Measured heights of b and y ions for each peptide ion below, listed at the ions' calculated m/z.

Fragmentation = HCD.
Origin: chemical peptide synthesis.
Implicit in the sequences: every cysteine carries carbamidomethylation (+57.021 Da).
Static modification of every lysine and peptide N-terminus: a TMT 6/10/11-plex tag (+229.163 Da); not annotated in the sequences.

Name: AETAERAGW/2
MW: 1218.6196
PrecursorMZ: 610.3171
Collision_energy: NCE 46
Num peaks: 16
205.10 40 y1
245.13 2 y4^2
262.12 34 y2
301.21 43 b1
333.16 5 y3
430.25 86 b2
444.24 15 b6^2
489.26 33 y4
508.27 2 b8^2
531.30 100 b3
602.33 87 b4
618.30 7 y5
689.34 14 y6
731.38 53 b5
790.38 25 y7
919.43 8 y8

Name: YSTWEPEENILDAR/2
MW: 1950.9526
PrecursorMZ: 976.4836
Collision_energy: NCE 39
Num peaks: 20
175.12 18 y1
246.16 100 y2
361.18 5 y3
393.23 19 b1
474.27 2 y4
480.27 14 b2
581.31 20 b3
587.35 2 y5
701.39 8 y6
767.39 13 b4
830.44 7 y7
896.44 35 b5
993.49 1 b6
1056.53 25 y9
1122.53 4 b7
1185.57 4 y10
1251.57 3 b8
1365.62 4 b9
1371.65 4 y11
1559.73 4 y13

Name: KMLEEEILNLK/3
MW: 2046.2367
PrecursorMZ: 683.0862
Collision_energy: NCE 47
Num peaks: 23
294.22 46 b1^2
302.21 1 y3^2
359.74 55 b2^2
376.28 100 y1
415.29 1 y5^2
416.28 36 b3^2
480.80 72 b4^2
489.36 36 y2
545.32 79 b5^2
587.43 20 b1
603.40 36 y3
609.84 85 b6^2
666.39 10 b7^2
716.49 20 y4
718.47 9 b2
722.93 1 b8^2
779.95 1 b9^2
829.57 4 y5
831.55 6 b3
960.60 10 b4
1089.64 12 b5
1218.68 12 b6
1331.76 1 b7

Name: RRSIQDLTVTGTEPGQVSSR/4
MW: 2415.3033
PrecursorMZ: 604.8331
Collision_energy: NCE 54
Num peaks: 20
175.12 42 y1
262.15 11 y2
271.69 4 b2^2
315.21 2 b3^2
329.20 20 b6^3
349.18 27 y3
365.70 1 y7^2
371.75 6 b4^2
386.27 5 b1
435.78 23 b5^2
448.25 20 y4
486.29 2 b11^3
493.29 100 b6^2
549.83 9 b7^2
576.31 12 y5
600.36 4 b8^2
633.33 45 y6
730.38 32 y7
870.55 2 b5
985.57 2 b6

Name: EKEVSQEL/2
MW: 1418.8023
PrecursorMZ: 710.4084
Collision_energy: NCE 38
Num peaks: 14
132.10 9 y1
261.14 3 y2
359.21 17 b1
389.20 3 y3
472.79 56 b4^2
516.31 55 b5^2
580.34 91 b6^2
644.86 100 b7^2
716.47 5 b2
845.51 19 b3
944.58 13 b4
1031.61 12 b5
1061.60 7 y7
1159.67 3 b6

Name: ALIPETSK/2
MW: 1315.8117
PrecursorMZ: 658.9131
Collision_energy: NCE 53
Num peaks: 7
301.21 100 b1
376.28 6 y1
414.29 30 b2
463.31 4 y2
527.38 2 b3
564.36 3 y3
790.45 2 y5

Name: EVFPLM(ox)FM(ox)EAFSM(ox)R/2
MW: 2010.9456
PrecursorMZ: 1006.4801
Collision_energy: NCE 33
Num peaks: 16
175.12 15 y1
322.15 3 y2
359.21 78 b1
409.19 3 y3
458.28 92 b2
556.25 2 y4
605.35 100 b3
627.29 8 y5
702.40 4 b4
704.31 2 y11^2
756.33 2 y6
815.49 13 b5
962.52 7 b6
1050.44 1 y8
1109.59 2 b7
1407.61 3 y11